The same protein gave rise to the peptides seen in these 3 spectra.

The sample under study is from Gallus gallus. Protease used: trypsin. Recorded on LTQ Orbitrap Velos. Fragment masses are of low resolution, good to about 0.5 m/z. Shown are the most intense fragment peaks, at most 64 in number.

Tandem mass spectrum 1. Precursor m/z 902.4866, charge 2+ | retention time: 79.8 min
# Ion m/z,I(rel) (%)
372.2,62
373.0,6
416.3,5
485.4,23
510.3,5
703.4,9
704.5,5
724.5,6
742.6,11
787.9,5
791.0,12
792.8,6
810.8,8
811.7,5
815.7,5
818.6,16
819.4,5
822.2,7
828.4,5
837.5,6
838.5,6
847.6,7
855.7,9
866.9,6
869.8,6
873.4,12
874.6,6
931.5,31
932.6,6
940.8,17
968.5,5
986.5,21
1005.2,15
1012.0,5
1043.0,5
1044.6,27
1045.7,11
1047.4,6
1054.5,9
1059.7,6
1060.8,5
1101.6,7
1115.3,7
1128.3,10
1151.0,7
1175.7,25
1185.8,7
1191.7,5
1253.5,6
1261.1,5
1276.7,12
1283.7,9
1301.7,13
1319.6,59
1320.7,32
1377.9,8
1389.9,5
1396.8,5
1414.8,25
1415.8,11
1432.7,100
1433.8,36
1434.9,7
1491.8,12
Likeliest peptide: AAVAGGTTMIIDFAIPQK, 99%
Peaks accounted for:
| m/z | ion |
|---|---|
| 372.2 | y3 |
| 485.4 | y4 |
| 703.4 | y6 |
| 818.6 | y7 |
| 931.5 | y8 |
| 1044.6 | y9 |
| 1175.7 | y10 |
| 1276.7 | y11 |
| 1491.8 | y14 |
| 866.9 | y17++ |
| 873.4 | b10 |
| 986.5 | b11 |
| 1101.6 | b12 |
| 1319.6 | b14 |
| 1432.7 | b15 |
| 510.3 | b7-H2O |
| 968.5 | b11-H2O |
| 1301.7 | b14-H2O |
| 1414.8 | b15-H2O |
| 704.5 | y6 M+1 |
| 874.6 | b10 M+1 |
| 932.6 | y8 M+1 |
| 1045.7 | y9 M+1 |
| 1320.7 | b14 M+1 |
| 1415.8 | b15-H2O M+1 |
| 1433.8 | b15 M+1 |

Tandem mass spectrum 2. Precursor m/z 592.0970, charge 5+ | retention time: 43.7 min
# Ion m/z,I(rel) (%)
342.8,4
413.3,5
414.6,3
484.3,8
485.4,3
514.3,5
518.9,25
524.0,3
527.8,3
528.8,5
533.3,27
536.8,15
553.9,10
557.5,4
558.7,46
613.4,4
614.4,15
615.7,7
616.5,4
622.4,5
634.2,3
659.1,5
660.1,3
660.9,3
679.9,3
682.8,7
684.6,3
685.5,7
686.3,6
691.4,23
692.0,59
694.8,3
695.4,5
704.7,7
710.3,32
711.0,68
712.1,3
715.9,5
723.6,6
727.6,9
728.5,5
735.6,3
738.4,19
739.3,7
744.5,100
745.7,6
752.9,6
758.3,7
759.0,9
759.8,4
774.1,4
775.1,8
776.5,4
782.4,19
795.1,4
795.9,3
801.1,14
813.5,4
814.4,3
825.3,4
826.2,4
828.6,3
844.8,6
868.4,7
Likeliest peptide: KLLAMGITGPEGHALSHSEDVEAEATHR, 99%
Peaks accounted for:
| m/z | ion |
|---|---|
| 413.3 | y3 |
| 484.3 | y4 |
| 613.4 | y5 |
| 813.5 | y7 |
| 744.5 | y21+++ |
| 801.1 | y23+++ |
| 614.4 | b6 |
| 727.6 | b7 |
| 828.6 | b8 |
| 485.4 | y4 M+1 |
| 728.5 | b7 M+1 |

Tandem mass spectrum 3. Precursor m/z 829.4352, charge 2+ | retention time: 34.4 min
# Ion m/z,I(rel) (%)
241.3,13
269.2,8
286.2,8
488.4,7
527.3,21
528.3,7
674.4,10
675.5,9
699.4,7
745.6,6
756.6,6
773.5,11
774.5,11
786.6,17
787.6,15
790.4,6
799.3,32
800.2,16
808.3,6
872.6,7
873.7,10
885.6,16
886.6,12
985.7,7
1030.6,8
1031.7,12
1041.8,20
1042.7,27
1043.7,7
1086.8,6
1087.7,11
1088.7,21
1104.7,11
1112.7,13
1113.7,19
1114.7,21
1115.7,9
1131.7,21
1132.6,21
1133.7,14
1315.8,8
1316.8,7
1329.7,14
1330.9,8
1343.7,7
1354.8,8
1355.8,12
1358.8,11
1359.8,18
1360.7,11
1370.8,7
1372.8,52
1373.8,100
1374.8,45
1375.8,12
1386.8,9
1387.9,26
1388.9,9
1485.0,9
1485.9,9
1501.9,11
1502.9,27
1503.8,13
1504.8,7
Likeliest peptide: REPYAGVVSATPSAPR, 99%
Peaks accounted for:
| m/z | ion |
|---|---|
| 527.3 | y5 |
| 699.4 | y7 |
| 786.6 | y8 |
| 885.6 | y9 |
| 1041.8 | y11 |
| 1112.7 | y12 |
| 1372.8 | y14 |
| 1501.9 | y15 |
| 286.2 | b2 |
| 674.4 | b6 |
| 773.5 | b7 |
| 872.6 | b8 |
| 1030.6 | b10 |
| 1131.7 | b11 |
| 1315.8 | b13 |
| 1386.8 | b14 |
| 1354.8 | y14-H2O |
| 1355.8 | y14-NH3 |
| 269.2 | b2-NH3 |
| 756.6 | b7-NH3 |
| 1113.7 | b11-H2O |
| 1114.7 | b11-NH3 |
| 745.6 | a7 |
| 1358.8 | a14 |
| 1115.7 | b11-NH3 M+1 |
| 1316.8 | b13 M+1 |

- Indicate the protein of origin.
  Dihydropyrimidinase (DPYS, A0A8V0YK52).

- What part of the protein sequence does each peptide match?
  AAVAGGTTMIIDFAIPQK (134-151), KLLAMGITGPEGHALSHSEDVEAEATHR (250-277), REPYAGVVSATPSAPR (535-550).

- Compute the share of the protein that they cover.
  Coverage by residue: 62 of 550 (11%).